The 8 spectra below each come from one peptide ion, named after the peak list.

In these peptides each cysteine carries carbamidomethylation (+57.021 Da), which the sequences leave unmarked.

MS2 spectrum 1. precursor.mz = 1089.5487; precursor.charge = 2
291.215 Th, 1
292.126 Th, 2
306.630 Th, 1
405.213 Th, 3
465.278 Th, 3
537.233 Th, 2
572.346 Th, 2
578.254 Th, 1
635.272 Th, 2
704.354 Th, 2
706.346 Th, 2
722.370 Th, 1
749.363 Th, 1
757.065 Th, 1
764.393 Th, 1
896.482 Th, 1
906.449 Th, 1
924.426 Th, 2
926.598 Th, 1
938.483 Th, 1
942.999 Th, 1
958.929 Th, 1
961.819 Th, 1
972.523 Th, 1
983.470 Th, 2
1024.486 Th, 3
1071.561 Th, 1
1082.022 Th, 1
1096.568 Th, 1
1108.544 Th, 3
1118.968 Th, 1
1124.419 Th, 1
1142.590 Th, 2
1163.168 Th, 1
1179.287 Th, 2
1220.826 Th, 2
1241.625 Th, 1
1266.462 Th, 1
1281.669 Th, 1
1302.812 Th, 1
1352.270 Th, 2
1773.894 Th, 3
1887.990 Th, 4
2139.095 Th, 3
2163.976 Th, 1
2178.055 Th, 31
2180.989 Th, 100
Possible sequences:
* YQLPVYCLAPPINMIEEK 90%
Theoretical neutral mass: 2177.0901 Da; Mass error: -3.3 ppm; Cleavages seen: 6 of 17; From protein: Ubiquitin domain-containing protein 2 (Ubtd2, Q6PGH0); Precursor neutral mass: 2177.083 Da
Fragment matches: b2 (292.126), b3 (405.213), b6 (764.393), b7 (924.426), b9 (1108.544), b15 (1773.894)

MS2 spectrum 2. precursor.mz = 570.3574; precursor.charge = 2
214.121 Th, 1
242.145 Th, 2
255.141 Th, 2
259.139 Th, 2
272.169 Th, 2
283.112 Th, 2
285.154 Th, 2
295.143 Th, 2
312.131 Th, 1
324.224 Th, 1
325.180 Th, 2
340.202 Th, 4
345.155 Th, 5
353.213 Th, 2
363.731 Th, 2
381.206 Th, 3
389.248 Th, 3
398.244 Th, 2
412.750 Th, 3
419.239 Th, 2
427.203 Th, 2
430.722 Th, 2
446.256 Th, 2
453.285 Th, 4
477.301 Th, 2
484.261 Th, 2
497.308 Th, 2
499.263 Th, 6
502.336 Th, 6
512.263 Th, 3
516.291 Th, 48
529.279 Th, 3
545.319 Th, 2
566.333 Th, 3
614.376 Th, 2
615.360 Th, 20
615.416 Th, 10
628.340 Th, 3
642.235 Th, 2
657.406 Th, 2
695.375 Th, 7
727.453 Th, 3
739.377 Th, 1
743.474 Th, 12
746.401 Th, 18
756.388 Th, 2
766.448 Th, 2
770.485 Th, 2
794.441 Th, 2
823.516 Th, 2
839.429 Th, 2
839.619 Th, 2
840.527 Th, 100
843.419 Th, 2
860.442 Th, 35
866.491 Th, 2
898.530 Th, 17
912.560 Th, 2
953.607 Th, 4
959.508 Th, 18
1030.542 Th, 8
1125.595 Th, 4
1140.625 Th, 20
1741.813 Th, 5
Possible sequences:
* SVIPQIIITR 99%
Theoretical neutral mass: 1138.7074 Da; Mass error: -6.3 ppm; Cleavages seen: 6 of 9; From protein: Spermatogenesis-associated protein 33 (Spata33, Q8C624); Precursor neutral mass: 1138.700 Da
Fragment matches: y2-NH3 (259.139), y6-NH3++ (363.731), y3 (389.248), y4 (502.336), y5 (615.416), y6 (743.474), y7 (840.527), y8 (953.607)

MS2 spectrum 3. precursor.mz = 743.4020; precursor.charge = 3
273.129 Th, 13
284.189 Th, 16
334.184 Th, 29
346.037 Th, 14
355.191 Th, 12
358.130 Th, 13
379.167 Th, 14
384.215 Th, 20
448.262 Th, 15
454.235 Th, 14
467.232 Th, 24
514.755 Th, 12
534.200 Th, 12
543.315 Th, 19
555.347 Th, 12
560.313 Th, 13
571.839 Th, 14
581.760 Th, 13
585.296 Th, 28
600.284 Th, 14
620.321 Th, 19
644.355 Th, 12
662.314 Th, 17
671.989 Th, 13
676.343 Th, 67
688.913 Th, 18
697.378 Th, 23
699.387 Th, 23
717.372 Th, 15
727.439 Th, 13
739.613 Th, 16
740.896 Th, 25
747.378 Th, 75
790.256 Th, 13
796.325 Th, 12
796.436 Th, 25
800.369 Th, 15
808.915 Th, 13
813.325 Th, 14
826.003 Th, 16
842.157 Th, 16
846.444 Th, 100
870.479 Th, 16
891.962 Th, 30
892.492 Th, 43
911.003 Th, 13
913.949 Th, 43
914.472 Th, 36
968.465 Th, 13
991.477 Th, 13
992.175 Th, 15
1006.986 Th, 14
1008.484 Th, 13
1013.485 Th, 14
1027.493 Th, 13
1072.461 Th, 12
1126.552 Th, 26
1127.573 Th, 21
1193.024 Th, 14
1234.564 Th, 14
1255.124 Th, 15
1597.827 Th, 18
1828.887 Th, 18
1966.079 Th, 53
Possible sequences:
* YVALTSLLQLVQSDHSAVQR 90%
Theoretical neutral mass: 2227.1961 Da; Mass error: -5.3 ppm; Cleavages seen: 7 of 19; From protein: AP-1 complex subunit gamma-like 2 (Ap1g2, O88512); Precursor neutral mass: 2227.184 Da
Fragment matches: y5 (560.313), y11++ (620.321), y6 (697.378), y13++ (740.896), y9 (1027.493), y10 (1126.552), y18 (1966.079)

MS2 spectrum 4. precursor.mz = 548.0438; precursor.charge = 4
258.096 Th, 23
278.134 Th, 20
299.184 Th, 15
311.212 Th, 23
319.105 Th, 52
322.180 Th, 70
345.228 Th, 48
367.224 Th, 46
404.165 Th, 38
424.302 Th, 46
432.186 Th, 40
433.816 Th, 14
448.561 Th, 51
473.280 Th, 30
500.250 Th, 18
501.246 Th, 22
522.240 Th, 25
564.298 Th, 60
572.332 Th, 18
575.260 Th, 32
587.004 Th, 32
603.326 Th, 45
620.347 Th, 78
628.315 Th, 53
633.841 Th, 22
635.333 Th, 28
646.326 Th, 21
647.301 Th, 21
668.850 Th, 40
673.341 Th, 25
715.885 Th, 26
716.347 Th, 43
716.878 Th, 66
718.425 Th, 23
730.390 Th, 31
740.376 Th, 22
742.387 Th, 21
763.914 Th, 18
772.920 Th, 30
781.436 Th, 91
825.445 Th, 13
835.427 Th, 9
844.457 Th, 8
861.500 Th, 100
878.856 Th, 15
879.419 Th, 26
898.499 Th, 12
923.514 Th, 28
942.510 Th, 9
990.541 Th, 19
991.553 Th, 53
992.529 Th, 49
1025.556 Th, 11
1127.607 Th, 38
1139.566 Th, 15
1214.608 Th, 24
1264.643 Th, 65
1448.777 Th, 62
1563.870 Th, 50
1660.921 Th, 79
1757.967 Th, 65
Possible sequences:
* LCASPVLLAHHEQLFQVAR 99%
Theoretical neutral mass: 2188.1575 Da; Mass error: -5.2 ppm; Cleavages seen: 12 of 18; From protein: Proline dehydrogenase 1, mitochondrial (Prodh, Q9WU79); Precursor neutral mass: 2188.146 Da
Fragment matches: int CAS (319.105), y3 (345.228), y6++ (367.224), b4 (432.186), y4 (473.280), y9++ (564.298), y5-NH3 (603.326), y5 (620.347), b6 (628.315), y12-H2O++ (715.885), p+++ (730.390), y13-NH3++ (772.920), y13++ (781.436), y7-NH3 (844.457), y7 (861.500), y8 (990.541), y9 (1127.607), y10 (1264.643), y12 (1448.777), y14 (1660.921), y15 (1757.967)

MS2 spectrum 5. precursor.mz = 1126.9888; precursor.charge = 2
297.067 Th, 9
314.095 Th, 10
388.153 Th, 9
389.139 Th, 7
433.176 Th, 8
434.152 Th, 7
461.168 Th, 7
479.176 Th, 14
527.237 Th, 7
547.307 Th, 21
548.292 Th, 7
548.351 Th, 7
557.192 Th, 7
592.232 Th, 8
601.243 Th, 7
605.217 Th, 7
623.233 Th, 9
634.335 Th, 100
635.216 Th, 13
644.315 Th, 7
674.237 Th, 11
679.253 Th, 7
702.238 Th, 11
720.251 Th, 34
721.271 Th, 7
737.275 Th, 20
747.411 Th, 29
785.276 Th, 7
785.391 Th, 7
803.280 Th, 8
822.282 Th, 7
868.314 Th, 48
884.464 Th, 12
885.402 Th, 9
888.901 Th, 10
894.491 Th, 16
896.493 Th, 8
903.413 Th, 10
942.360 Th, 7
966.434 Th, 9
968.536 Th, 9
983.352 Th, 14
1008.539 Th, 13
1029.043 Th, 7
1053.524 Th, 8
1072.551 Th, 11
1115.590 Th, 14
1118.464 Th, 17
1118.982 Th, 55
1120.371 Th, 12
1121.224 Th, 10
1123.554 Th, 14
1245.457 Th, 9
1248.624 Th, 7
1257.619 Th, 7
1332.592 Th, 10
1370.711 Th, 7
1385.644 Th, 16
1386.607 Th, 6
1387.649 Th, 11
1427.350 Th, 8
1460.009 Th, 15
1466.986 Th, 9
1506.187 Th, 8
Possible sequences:
* YADESGNMDFDNFISCLVR 99%
Theoretical neutral mass: 2251.9514 Da; Mass error: +5.2 ppm; Cleavages seen: 11 of 18; From protein: Calpain small subunit 1 (Capns1, O88456); Precursor neutral mass: 2251.963 Da
Fragment matches: b4-H2O (461.168), b4 (479.176), y4 (547.307), b6-H2O (605.217), b6 (623.233), y5 (634.335), b7-NH3 (720.251), b7 (737.275), y6 (747.411), b8 (868.314), y7 (894.491), b9 (983.352), y8 (1008.539), p-NH3++ (1118.464), y9 (1123.554), b11 (1245.457), y11 (1385.644)

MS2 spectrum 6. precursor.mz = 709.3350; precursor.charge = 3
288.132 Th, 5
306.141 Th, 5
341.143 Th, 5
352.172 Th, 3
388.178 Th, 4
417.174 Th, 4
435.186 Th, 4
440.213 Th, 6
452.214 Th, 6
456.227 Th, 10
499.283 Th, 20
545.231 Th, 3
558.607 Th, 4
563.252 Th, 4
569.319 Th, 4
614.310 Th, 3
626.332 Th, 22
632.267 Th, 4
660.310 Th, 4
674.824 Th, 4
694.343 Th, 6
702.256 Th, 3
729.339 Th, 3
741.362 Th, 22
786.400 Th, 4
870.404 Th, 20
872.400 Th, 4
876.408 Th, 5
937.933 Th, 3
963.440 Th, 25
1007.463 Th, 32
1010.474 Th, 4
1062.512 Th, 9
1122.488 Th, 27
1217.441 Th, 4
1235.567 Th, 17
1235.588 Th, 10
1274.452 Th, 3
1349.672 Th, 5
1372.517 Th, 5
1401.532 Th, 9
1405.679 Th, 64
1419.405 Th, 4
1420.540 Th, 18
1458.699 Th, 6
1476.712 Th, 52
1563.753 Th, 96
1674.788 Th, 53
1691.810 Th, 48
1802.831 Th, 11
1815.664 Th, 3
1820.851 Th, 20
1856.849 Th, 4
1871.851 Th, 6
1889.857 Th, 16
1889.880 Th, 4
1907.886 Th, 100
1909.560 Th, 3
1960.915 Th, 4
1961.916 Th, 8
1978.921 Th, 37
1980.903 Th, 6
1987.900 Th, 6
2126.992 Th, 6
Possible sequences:
* FASEQSAGLLDHEDGISHGR 99%
Theoretical neutral mass: 2124.9825 Da; Mass error: +0.3 ppm; Cleavages seen: 16 of 19; From protein: Testis specific basic protein (Tsbp1, Q3V0M8); Precursor neutral mass: 2124.983 Da
Fragment matches: b3-H2O (288.132), b3 (306.141), y3-NH3 (352.172), b4-H2O (417.174), b4 (435.186), y4 (456.227), b5-H2O (545.231), b5 (563.252), y5 (569.319), y6 (626.332), b6-H2O (632.267), y19+++ (660.310), y12++ (674.824), y13-H2O++ (694.343), y7 (741.362), y8 (870.404), y9 (1007.463), y10 (1122.488), y11 (1235.567), y13 (1405.679), y14-H2O (1458.699), y14 (1476.712), y15 (1563.753), y16-NH3 (1674.788), y16 (1691.810), y17-H2O (1802.831), y17 (1820.851), y18-H2O (1889.880), y18 (1907.886), y19-H2O (1960.915), y19-NH3 (1961.916), y19 (1978.921)

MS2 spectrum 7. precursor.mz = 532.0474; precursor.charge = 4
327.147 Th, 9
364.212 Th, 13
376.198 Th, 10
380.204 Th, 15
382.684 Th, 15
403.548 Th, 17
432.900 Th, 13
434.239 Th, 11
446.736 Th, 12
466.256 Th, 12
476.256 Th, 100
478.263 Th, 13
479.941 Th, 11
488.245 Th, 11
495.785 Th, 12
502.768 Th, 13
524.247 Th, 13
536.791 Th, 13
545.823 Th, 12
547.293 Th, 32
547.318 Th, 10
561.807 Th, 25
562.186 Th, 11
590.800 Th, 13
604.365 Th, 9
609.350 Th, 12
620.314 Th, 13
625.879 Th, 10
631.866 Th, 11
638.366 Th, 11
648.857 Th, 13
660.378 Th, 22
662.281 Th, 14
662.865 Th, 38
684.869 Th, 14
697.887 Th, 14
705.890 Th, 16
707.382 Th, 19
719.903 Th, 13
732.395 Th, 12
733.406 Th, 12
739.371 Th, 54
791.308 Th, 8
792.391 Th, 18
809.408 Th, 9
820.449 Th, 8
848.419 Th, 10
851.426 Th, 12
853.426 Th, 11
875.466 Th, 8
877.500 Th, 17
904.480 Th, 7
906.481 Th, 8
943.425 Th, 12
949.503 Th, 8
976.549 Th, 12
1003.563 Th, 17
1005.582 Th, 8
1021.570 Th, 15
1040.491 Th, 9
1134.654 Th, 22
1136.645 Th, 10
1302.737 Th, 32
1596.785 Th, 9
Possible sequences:
* IVCHRPQILKGYLAPGFR 90%
Theoretical neutral mass: 2124.1779 Da; Mass error: -8.2 ppm; Cleavages seen: 5 of 17; From protein: Zona pellucida sperm-binding protein 3 receptor (Zp3r, G3X970); Precursor neutral mass: 2124.160 Da
Fragment matches: y4 (476.256), b8++ (502.768), y5 (547.293), y11-NH3++ (609.350), y6 (660.378), b12++ (733.406), b11 (1302.737)

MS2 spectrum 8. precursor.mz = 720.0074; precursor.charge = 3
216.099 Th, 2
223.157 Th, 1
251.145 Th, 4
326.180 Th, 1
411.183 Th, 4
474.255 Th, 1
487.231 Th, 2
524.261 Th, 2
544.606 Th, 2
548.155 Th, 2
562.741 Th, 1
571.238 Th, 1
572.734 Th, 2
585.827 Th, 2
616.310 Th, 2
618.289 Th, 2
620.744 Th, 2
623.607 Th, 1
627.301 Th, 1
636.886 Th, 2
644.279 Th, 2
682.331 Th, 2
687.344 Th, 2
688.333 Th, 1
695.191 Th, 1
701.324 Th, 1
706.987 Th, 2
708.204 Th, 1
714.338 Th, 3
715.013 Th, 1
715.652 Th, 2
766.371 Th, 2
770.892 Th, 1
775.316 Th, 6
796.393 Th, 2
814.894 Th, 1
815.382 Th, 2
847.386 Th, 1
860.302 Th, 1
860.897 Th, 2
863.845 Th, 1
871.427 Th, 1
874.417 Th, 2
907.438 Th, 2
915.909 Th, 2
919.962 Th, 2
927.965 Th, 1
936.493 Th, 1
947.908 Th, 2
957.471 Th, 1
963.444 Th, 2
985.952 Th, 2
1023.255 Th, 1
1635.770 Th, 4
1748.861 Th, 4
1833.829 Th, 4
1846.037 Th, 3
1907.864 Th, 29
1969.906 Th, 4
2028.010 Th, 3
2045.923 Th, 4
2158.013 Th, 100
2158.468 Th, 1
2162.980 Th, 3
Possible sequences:
* LHCLGRPLSYWMTGCHLG 90%
Theoretical neutral mass: 2157.0070 Da; Mass error: -3.1 ppm; Cleavages seen: 9 of 17; From protein: Lysozyme-like protein 6 (Lyzl6, Q9DA11); Precursor neutral mass: 2157.000 Da
Fragment matches: a2 (223.157), b2 (251.145), y3 (326.180), b3 (411.183), b8++ (474.255), b4 (524.261), y9++ (562.741), y6 (644.279), p-NH3+++ (714.338), y7 (775.316), y15++ (874.417), y16 (1907.864), b16 (1969.906), p (2158.013)

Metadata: Source species: Mus musculus. Proteins were digested with trypsin. For these measurements the instrument was timsTOF Pro. Fragment peaks have been charge-reduced to 1+ wherever their charge could be determined.